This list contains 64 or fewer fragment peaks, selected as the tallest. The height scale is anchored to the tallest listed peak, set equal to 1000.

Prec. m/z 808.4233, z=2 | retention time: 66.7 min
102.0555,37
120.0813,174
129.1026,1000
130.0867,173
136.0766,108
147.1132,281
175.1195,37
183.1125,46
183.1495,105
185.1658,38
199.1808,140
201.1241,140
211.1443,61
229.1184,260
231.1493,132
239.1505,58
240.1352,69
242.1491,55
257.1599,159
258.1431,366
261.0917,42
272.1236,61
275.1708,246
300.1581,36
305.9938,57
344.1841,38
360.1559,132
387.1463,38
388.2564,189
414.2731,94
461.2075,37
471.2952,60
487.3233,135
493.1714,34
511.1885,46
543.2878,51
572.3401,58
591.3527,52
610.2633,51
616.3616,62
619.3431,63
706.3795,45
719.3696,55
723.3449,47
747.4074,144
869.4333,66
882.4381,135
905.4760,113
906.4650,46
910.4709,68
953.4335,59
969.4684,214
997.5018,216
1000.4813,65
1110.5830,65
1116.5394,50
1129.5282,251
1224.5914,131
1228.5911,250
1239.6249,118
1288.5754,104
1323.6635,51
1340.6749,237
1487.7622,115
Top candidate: KFTELSYMEVIQK, very strong
Formula: C74H118N16O22S | Error: -0.4 ppm | Backbone bonds with an ion: 12 of 12 | Species: Clostridioides difficile
Marked peaks:
- 129.1026: y1-H2O
- 258.1431: y2-NH3
- 147.1132: y1
- 1129.5282: b9
- 1228.5911: b10
- 275.1708: y2
- 1340.6749: y11
- 997.5018: y8
- 388.2564: y3
- 120.0813: immonium F
- 130.0867: y1-NH3
- 257.1599: y2-H2O
- 747.4074: y6
- 201.1241: int(LS)
- 487.3233: y4
- 360.1559: int(MEV)
- 1239.6249: y10
- 1487.7622: y12
- 136.0766: immonium Y
- 910.4709: y7
- 869.4333: b7
- 1110.5830: y9
- 1000.4813: b8
- 619.3431: b5
- 616.3616: y5
- 242.1491: int(IQ)
- 591.3527: a5
- 1323.6635: b11-H2O
- 511.1885: int(SYME)
- 183.1125: int(LS-H2O)
- 706.3795: b6
- 261.0917: int(ME)
- 344.1841: int(TEL)
- 102.0555: immonium E
Probable second peptide in the scan: IDVGDFSYM[+15.9949]TGPAVK (2+), giving b2 229.1184, y4 414.2731, y5 471.2952, y6 572.3401, y8 882.4381, y9 969.4684, y10 1116.5394

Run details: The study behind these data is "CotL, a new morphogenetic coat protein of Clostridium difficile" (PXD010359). Organism(s): Clostridioides difficile 630. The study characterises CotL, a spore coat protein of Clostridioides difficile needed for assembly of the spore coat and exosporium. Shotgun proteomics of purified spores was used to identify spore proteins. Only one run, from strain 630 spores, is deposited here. Sample conditions: strain: 630; material: spores; extract: total spore proteins, urea 8 M. The proteins were cleaved with trypsin. For these measurements the instrument was Q Exactive HF and fragmentation was done by HCD.